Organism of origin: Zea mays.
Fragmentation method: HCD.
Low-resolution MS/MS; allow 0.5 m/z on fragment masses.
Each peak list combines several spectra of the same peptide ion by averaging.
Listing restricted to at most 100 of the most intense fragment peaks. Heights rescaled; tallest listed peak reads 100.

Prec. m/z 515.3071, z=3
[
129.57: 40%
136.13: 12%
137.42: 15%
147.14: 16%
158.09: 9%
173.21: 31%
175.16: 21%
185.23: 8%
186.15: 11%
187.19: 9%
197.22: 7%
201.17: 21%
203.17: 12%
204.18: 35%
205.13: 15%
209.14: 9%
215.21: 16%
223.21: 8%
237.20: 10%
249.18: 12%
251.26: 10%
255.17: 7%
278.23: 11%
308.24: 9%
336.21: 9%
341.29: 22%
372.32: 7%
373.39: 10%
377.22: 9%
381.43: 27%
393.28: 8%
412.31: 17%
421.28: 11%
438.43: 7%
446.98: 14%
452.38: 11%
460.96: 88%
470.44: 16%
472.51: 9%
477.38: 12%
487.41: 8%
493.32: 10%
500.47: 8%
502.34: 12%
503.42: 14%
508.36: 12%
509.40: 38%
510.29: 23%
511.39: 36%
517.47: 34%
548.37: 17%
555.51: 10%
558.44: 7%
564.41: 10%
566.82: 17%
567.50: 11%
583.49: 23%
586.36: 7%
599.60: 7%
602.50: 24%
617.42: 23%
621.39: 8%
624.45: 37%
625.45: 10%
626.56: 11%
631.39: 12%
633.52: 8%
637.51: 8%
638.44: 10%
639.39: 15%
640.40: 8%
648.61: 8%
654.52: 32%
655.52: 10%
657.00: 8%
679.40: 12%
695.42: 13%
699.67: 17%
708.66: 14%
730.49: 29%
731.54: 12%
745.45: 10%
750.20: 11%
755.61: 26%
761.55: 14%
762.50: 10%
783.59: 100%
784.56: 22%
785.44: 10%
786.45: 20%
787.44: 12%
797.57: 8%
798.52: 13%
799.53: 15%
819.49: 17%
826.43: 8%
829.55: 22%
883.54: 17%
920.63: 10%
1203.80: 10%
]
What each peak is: y1 +K = 147.14 | y2 +G = 204.18 | y3 +H = 341.29 | y4 +A = 412.31 | y5 +V = 511.39 | y6 +L = 624.45 | y7 +H = 761.55 | y7^2 = 381.43 | b3^2 +RVL = 185.23 | b4 +T = 470.44 | b5 +L = 583.49 | b6 +A = 654.52 | b7 +E = 783.59 | b8 +H = 920.63 | b8^2 = 460.96 | b9^2 +L = 517.47 | b11 +VA = 1203.80 | b11^2 = 602.50 | b13^2 +HG = 699.67 | y5-18 = 493.32 | b6-17 = 637.51 | a5 = 555.51 | a6 = 626.56 | precursor-18^3 = 509.40 | y6+i = 625.45 | b6+i = 655.52 | b7+i = 784.56
First choice: RVLTLAEHLVAHGK
Confidence in the match: near certain, 99%
Molecular formula: C69H118N22O18
Calculated monoisotopic mass: 1542.8994 Da
Stretches of unproven order: R1-L3